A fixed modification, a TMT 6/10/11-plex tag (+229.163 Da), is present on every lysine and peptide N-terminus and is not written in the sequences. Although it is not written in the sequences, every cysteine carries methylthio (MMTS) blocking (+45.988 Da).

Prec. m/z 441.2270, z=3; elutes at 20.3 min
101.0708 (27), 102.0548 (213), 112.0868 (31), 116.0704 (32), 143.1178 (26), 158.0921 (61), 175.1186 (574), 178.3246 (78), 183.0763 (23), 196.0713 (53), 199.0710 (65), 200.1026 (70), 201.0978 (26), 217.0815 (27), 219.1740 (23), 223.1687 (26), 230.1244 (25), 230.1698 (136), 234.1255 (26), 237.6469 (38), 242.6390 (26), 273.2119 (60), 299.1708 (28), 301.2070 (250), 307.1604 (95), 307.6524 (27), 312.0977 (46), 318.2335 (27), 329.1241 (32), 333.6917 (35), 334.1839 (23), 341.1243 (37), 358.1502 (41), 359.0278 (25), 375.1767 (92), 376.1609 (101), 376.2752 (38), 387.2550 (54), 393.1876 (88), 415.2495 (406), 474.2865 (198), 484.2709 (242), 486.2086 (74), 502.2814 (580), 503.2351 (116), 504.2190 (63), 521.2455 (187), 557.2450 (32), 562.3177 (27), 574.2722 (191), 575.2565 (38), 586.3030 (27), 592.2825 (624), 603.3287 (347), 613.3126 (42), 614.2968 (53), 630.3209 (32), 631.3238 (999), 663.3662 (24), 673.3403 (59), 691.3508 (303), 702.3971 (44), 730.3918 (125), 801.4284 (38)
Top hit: ANSEVAQW[Dioxidation]R
Reliability: probable, 90%
Other contenders: none close
Modified residues: dioxidation on W8 | Chemical formula: C53[13C]4H89N16[15N]O19 | Precursor mass error: -2.5 ppm | Intensity explained: 85% | Backbone bonds with an ion: 8 of 8 | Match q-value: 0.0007 | Observed mass: 1320.659 Da
Peaks accounted for: 101.0708 is imm(Q), 102.0548 is imm(E), 112.0868 is imm(R-NH3), 158.0921 is y1-NH3+, 175.1186 is y1+, 199.0710 is internal-SE-H2O, 200.1026 is internal-AQ, 217.0815 is internal-SE, 230.1698 is tag ion, 273.2119 is a1+, 299.1708 is internal-VAQ, 301.2070 is b1+, 375.1767 is y2-H2O+, 376.1609 is y2-NH3+, 387.2550 is a2+, 393.1876 is y2+, 415.2495 is b2+, 474.2865 is a3+, 484.2709 is b3-H2O+, 502.2814 is b3+, 503.2351 is y3-H2O+, 504.2190 is y3-NH3+, 521.2455 is y3+, 574.2722 is y4-H2O+, 575.2565 is y4-NH3+, 592.2825 is y4+, 603.3287 is a4+, 613.3126 is b4-H2O+, 614.2968 is b4-NH3+, 631.3238 is b4+, 691.3508 is y5+, 702.3971 is a5+, 730.3918 is b5+, 801.4284 is b6+

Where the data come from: The sample was obtained from Mus musculus. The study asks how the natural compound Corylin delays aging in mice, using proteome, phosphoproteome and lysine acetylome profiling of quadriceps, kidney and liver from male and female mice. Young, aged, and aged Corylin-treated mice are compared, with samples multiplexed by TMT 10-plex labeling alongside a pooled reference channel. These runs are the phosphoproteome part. Recorded for this sample: strain: C57BL/6J; material: quadriceps muscle; extract: TiO2 phosphopeptide enrichment (acetyl-lysine flow-through); sex: female; mixed groups: young, aged, aged + Corylin, pooled reference. For digestion, trypsin was used. Instrument | Orbitrap Fusion Lumos.